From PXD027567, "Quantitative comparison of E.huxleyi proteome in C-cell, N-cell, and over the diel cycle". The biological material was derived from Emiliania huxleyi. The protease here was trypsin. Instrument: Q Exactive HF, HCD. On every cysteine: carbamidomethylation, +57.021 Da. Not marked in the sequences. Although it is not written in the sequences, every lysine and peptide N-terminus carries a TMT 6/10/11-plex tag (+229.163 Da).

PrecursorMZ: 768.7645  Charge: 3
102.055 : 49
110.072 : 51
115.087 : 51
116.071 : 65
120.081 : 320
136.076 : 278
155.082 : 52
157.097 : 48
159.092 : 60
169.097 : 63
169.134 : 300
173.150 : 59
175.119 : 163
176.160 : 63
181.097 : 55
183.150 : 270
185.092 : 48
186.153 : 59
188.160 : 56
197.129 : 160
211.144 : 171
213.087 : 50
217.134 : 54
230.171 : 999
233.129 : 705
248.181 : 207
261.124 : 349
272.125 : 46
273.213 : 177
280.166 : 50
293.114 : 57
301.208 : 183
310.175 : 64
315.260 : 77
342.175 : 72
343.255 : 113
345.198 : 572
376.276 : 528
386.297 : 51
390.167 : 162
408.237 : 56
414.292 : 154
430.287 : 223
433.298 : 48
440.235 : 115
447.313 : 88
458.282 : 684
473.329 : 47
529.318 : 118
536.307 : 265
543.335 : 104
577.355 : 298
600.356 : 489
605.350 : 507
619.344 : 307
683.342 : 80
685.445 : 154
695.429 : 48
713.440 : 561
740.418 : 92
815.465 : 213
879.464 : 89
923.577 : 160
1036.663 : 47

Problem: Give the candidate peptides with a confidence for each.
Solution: AIEGLPLLPYEPVM[Oxidation]CK, 0.99

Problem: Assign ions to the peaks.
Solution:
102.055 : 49 immonium E
110.072 : 51 n/a
115.087 : 51 n/a
116.071 : 65 n/a
120.081 : 320 n/a
136.076 : 278 immonium Y
155.082 : 52 n/a
157.097 : 48 n/a
159.092 : 60 n/a
169.097 : 63 n/a
169.134 : 300 n/a
173.150 : 59 n/a
175.119 : 163 n/a
176.160 : 63 n/a
181.097 : 55 n/a
183.150 : 270 n/a
185.092 : 48 n/a
186.153 : 59 n/a
188.160 : 56 n/a
197.129 : 160 n/a
211.144 : 171 n/a
213.087 : 50 n/a
217.134 : 54 n/a
230.171 : 999 intact tag
233.129 : 705 n/a
248.181 : 207 n/a
261.124 : 349 n/a
272.125 : 46 n/a
273.213 : 177 a1
280.166 : 50 n/a
293.114 : 57 n/a
301.208 : 183 b1
310.175 : 64 y3-CH4SO²⁺
315.260 : 77 n/a
342.175 : 72 y3²⁺
343.255 : 113 n/a
345.198 : 572 n/a
376.276 : 528 y1
386.297 : 51 a2
390.167 : 162 int(PYE)
408.237 : 56 y5-CH4SO²⁺
414.292 : 154 b2
430.287 : 223 n/a
433.298 : 48 n/a
440.235 : 115 y5²⁺
447.313 : 88 n/a
458.282 : 684 n/a
473.329 : 47 n/a
529.318 : 118 n/a
536.307 : 265 y2
543.335 : 104 b3
577.355 : 298 n/a
600.356 : 489 b4
605.350 : 507 n/a
619.344 : 307 y3-CH4SO
683.342 : 80 y3
685.445 : 154 a5
695.429 : 48 b5-H2O
713.440 : 561 b5
740.418 : 92 n/a
815.465 : 213 y5-CH4SO
879.464 : 89 y5
923.577 : 160 b7
1036.663 : 47 b8

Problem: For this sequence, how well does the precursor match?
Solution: m/z (calc) = 768.7631; error = +1.8 ppm.

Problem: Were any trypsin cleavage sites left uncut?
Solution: Count: 0.

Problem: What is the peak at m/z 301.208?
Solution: It is b1 at m/z 301.208: the first residue (A), charge 1+.

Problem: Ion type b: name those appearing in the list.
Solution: b1, b2, b3, b4, b5, b7 and b8.